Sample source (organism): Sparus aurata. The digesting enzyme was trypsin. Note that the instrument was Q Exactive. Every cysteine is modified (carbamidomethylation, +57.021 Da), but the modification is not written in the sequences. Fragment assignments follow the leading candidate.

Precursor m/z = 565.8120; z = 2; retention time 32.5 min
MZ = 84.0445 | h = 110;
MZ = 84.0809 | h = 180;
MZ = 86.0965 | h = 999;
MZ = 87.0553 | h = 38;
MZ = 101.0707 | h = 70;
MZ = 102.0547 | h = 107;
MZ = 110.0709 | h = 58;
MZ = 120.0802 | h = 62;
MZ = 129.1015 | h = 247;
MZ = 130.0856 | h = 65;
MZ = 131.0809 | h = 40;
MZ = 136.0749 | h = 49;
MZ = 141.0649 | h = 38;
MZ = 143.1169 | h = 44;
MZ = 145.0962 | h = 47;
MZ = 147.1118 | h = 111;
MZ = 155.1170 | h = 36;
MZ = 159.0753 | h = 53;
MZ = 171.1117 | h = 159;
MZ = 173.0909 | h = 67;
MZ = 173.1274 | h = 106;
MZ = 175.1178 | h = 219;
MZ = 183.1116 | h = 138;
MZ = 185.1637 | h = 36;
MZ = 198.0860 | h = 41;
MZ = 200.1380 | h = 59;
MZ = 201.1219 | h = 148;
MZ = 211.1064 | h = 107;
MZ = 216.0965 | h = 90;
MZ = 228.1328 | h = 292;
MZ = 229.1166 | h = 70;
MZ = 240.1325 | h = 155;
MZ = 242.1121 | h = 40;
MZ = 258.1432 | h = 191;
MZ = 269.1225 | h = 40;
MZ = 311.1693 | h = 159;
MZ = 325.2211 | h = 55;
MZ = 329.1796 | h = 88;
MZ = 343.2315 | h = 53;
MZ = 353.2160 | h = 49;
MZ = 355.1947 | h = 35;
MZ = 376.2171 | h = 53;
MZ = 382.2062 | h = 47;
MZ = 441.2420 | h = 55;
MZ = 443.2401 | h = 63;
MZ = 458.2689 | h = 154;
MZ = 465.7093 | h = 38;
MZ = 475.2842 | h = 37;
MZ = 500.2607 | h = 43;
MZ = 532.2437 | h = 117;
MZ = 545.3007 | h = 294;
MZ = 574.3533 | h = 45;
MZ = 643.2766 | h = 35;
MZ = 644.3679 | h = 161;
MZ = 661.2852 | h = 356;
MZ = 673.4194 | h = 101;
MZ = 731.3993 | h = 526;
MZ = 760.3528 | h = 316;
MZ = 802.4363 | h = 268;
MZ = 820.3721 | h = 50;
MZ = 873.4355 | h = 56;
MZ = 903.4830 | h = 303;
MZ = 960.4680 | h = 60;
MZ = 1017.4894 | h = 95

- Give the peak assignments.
  175.1178 y1, 458.2689 y4, 545.3007 y5, 644.3679 y6, 731.3993 y7, 802.4363 y8, 903.4830 y9, 228.1328 b2, 329.1796 b3, 441.2420 y4-NH3, 443.2401 y9-H2O²⁺, 500.2607 y10-H2O²⁺, 211.1064 b2-NH3, 311.1693 b3-H2O, 382.2062 b4-H2O, 200.1380 a2, 131.0809 int(AS-CO), 141.0649 int(AS-H2O), 145.0962 int(TA-CO), 159.0753 int(AS), 173.0909 int(TA), 198.0860 int(NT-H2O), 216.0965 int(NT), 240.1325 int(ASV-H2O), 258.1432 int(ASV), 86.0965 immonium L/I, 87.0553 immonium N

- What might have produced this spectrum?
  {"LNTASVSPSVR": 0.99}

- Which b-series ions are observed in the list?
  b2 and b3.

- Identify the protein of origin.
  Proteoglycan 4-like (LOC115566136, A0A671XEP0), residues 723 to 733.

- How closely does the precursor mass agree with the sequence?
  The m/z should be 565.8118 in theory, so the error is +0.3 ppm.